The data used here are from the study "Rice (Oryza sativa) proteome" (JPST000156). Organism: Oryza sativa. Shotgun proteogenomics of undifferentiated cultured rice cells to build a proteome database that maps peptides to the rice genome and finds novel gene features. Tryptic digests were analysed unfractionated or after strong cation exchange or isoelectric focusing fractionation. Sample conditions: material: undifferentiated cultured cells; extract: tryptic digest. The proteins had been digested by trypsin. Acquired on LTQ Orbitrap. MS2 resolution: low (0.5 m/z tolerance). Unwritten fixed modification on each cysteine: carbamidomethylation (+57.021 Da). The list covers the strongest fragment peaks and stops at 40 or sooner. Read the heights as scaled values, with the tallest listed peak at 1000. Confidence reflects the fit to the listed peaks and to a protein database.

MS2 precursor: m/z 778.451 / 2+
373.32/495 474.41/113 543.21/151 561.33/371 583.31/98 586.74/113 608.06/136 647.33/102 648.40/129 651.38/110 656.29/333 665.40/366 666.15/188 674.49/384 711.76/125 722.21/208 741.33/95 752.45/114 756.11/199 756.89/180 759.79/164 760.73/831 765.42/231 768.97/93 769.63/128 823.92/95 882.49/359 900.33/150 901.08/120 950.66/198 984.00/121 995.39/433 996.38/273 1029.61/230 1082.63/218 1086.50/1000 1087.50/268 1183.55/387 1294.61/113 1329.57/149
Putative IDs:
#1 LLDKGEIIISTPEK (0.99)
Modified residues: none | Monoisotopic mass: 1554.8869 Da | Intensity explained: 65% | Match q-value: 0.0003 | Source protein: RNA helicase (OsJ_05035, B9F1R2) | Protein positions: 1515-1528 | Measured neutral mass: 1554.887 Da | Stretches of unproven order: P12-K14
Ions assigned:
373.32/495[y3] 474.41/113[y4] 543.21/151[y5-H2O] 561.33/371[y5] 583.31/98[?] 586.74/113[?] 608.06/136[y11++] 647.33/102[?] 648.40/129[?] 651.38/110[?] 656.29/333[b6] 665.40/366[y12++] 666.15/188[?] 674.49/384[y6] 711.76/125[?] 722.21/208[y13++] 741.33/95[?] 752.45/114[b7-NH3] 756.11/199[?] 756.89/180[?] 759.79/164[?] 760.73/831[?] 765.42/231[?] 768.97/93[?] 769.63/128[p-H2O++] 823.92/95[?] 882.49/359[b8] 900.33/150[y8] 901.08/120[?] 950.66/198[?] 984.00/121[?] 995.39/433[b9] 996.38/273[b9 13C] 1029.61/230[y9] 1082.63/218[b10] 1086.50/1000[y10] 1087.50/268[y10 13C] 1183.55/387[b11] 1294.61/113[?] 1329.57/149[y12]